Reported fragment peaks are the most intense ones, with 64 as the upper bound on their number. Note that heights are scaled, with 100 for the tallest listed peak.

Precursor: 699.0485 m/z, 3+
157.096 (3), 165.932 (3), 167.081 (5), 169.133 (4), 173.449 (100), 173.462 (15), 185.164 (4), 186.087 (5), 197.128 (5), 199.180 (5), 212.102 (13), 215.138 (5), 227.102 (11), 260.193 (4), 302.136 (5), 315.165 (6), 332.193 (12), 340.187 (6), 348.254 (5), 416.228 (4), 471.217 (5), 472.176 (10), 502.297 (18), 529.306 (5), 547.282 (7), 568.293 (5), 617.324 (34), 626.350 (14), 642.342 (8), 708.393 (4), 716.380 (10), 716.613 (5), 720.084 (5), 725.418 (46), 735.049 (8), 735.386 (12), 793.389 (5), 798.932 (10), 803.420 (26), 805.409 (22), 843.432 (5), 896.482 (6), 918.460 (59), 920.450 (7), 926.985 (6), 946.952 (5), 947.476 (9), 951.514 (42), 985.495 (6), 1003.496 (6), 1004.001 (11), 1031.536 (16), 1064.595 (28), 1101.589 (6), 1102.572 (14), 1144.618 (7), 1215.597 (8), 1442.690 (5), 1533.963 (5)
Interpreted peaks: y(3) +NAK 332.19 | y(5) +GL 502.30 | y(6) +D 617.32 | y(8) +SV 803.42 | y(9) +D 918.46 | y(10) +I 1031.54 | y(11) +I 1144.62 | y(14)++ +VPE 735.39 | b(1) +[Formyl]-K 157.10 | b(5) 626.35 | b(6) +V 725.42 | b(8) +PE 951.51 | b(9) +I 1064.60 | y(3)-NH3 315.17 | b(6)-NH3 708.39 | internal VP-CO 169.13 | internal NA 186.09 | internal VP 197.13 | internal PE 227.10 | internal DSV 302.14 | internal PEI 340.19 | internal PEIID 568.29
Top hit: [Formyl]-KIEQVVPEIIDSVDGLNAK (prob. 70%); alternatively something else (prob. 30%)

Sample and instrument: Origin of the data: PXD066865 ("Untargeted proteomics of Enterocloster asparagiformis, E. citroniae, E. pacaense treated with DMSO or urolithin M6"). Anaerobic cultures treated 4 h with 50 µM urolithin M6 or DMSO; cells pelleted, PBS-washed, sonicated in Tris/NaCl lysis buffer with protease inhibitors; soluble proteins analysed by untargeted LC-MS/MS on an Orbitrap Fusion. Sample conditions: material: cell lysate; treatment: vehicle (DMSO); time: 4 h. The proteins were cleaved with trypsin. For these measurements the instrument was Orbitrap Fusion.